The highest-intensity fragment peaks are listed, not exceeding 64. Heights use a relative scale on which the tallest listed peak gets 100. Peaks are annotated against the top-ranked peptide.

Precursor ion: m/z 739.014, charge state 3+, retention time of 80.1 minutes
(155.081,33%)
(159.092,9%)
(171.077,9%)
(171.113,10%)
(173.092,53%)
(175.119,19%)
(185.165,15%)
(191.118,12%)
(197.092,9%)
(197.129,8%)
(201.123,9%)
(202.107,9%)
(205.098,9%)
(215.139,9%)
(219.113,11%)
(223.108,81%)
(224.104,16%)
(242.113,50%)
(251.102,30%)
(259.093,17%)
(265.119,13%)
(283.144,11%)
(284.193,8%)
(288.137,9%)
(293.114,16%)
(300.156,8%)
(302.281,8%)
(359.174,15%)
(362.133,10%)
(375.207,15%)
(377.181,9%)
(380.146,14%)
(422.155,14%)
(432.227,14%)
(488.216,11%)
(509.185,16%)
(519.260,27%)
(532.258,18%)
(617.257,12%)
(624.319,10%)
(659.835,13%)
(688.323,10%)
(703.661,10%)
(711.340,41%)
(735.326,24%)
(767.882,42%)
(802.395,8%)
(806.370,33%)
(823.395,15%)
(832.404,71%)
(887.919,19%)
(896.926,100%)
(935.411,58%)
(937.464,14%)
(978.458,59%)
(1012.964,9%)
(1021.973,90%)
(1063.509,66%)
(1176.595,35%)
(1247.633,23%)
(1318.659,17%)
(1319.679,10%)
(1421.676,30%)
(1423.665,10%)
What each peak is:
375.21,y3
432.23,y4
519.26,y5
735.33,y7
806.37,y8
935.41,y9
1063.51,y10
532.26,y10²⁺
1176.60,y11
1247.63,y12
624.32,y12²⁺
1318.66,y13
659.84,y13²⁺
1421.68,y14
711.34,y14²⁺
767.88,y15²⁺
832.40,y16²⁺
896.93,y17²⁺
978.46,y18²⁺
1021.97,y19²⁺
173.09,b2
823.40,y16-H2O²⁺
887.92,y17-H2O²⁺
1012.96,y19-H2O²⁺
155.08,b2-H2O
242.11,b3-H2O
223.11,int(SY-CO)
251.10,int(SY)
259.09,int(EE)
265.12,int(YE-CO)
288.14,int(ICA)
293.11,int(YE)
359.17,int(ICAA)
362.13,int(SYE-H2O)
380.15,int(SYE)
422.16,int(YEE)
509.19,int(SYEE)
Putative peptide: ATSYEEICAAIKEASESGPMK
Probability: 99%
Modified residues: none | Molecular formula: C93H151N23O35S2 | Calculated monoisotopic mass: 2214.0184 Da | Matched intensity: 81% | Bonds covered: 16 of 20 | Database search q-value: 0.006 | Protein: Glyceraldehyde-3-phosphate dehydrogenase (GAP, D7FSU9) | Location: 294-314 | Protein's organism: Ectocarpus siliculosus | Order not fixed by the main ion series: A1-T2, S15-E16, P19-K21

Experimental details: The sample material stems from Ectocarpus siliculosus. Sample conditions: strain: Ec32; material: histones from isolated nuclei; extract: acid-extracted histones, SDS-PAGE gel band, protease digest. Digest: trypsin. Recorded with HCD fragmentation (instrument: Q Exactive HF-X).